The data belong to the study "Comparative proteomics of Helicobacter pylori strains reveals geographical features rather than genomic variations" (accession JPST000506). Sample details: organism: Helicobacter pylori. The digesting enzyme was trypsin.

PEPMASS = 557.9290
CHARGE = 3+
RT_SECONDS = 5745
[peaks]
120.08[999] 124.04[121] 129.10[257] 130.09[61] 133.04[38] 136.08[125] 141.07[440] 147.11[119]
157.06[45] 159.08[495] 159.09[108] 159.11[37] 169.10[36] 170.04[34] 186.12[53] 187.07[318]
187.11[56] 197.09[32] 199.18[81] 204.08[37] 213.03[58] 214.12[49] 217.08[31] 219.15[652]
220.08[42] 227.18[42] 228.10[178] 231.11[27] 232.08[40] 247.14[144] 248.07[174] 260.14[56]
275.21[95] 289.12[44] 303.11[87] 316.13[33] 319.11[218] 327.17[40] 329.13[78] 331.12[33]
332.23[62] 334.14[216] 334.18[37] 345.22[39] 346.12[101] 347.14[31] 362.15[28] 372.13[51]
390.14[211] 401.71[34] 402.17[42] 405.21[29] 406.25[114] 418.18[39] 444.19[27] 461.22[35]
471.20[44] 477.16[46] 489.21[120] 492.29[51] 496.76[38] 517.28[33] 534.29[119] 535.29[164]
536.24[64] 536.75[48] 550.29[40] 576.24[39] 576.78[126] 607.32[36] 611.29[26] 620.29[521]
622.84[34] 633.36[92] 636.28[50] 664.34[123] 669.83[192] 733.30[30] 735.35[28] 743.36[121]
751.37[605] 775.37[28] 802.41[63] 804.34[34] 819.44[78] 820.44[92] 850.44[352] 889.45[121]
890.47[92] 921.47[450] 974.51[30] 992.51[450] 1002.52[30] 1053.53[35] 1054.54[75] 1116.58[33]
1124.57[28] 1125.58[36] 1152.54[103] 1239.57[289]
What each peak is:
y1: 147.11
y2: 275.21
y3: 406.25
y4: 535.29
y5: 664.34
y6: 751.37
y7: 850.44
y8: 921.47
y9: 992.51
y9++: 496.76
y10: 1152.54
y10++: 576.78
y11: 1239.57
y11++: 620.29
y12++: 669.83
y13++: 743.36
b2: 187.07
b3: 334.14
y1-H2O: 129.10
y1-NH3: 130.09
y4-H2O: 517.28
y11-H2O++: 611.29
b3-H2O: 316.13
b7-H2O: 733.30
b8-H2O: 804.34
a2: 159.08
int VS-CO: 159.11
int VS-H2O: 169.10
int VS: 187.11
int C(cam)A-CO: 204.08
int SE: 217.08
int FV-CO: 219.15
int SC(cam)-CO: 220.08
int C(cam)A: 232.08
int FV: 247.14
int SC(cam): 248.07
int MK: 260.14
int C(cam)AA: 303.11
int SC(cam)A: 319.11
int VSC(cam)-H2O: 329.13
int FVS: 334.18
int SEE: 346.12
int VSC(cam): 347.14
int SC(cam)AA: 390.14
int VSC(cam)A: 418.18
int SEEM: 477.16
Imm-F: 120.08
Imm-C(cam): 133.04
Candidates:
- GEFVSC(cam)AAVSEEMKK 99%
PTMs: carbamidomethylation on C6
Formula: C70H114N18O25S2
Cleavages seen: 13 of 14
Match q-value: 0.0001
Neutral mass: 1670.765 Da
Residues the ladder does not order: G1-E2